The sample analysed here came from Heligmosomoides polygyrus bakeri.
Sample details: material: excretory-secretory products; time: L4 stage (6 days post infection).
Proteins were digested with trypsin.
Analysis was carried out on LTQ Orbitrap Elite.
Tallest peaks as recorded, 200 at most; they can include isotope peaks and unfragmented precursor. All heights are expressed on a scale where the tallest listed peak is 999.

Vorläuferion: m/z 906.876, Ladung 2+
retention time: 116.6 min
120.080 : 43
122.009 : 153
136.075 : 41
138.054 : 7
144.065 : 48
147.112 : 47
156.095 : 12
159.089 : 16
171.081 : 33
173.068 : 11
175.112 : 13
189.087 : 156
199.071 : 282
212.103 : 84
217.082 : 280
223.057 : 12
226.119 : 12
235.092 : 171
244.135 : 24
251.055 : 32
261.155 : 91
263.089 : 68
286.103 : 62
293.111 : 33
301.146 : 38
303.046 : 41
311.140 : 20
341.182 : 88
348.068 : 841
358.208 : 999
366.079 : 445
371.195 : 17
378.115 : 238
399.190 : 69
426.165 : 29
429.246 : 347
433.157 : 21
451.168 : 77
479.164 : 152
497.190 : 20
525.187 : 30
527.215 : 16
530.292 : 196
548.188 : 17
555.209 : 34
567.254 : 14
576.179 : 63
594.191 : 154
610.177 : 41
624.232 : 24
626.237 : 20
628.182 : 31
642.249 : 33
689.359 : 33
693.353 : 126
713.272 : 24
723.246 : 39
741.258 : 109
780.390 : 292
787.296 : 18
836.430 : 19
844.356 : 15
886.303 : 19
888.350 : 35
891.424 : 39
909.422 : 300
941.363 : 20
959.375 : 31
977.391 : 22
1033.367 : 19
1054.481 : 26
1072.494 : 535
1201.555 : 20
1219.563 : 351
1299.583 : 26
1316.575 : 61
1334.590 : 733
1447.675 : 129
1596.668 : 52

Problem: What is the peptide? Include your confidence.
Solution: DTC(+45.99)IDFYESYTAPNK (99%)

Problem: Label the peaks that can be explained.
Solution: 358.208 y3 | 348.068 b3-H2O | 1334.590 y11 | 1072.494 y9 | 366.079 b3 | 1219.563 y10 | 429.246 y4 | 909.422 y8 | 780.390 y7 | 199.071 b2-H2O | 217.082 b2 | 378.115 int. C(+45.99)ID | 530.292 y5 | 235.092 int. C(+45.99)I-CO | 189.087 a2 | 594.191 b5 | 479.164 b4 | 1447.675 y12 | 693.353 y6 | 741.258 b6 | 261.155 y2 | 341.182 y3-NH3 | 212.103 int. PN | 451.168 a4 | 263.089 int. C(+45.99)I | 576.179 b5-H2O | 1316.575 y11-H2O | 1596.668 y13 | 147.112 y1 | 120.080 imm F | 136.075 imm Y | 891.424 y8-H2O | 723.246 b6-H2O | 555.209 int. DFYE | 293.111 int. YE | 525.187 int. C(+45.99)IDF | 426.165 int. DFY | 1054.481 y9-H2O | 311.140 int. FY | 1201.555 y10-H2O | 886.303 b7-H2O | 1033.367 b8 | 527.215 int. FYES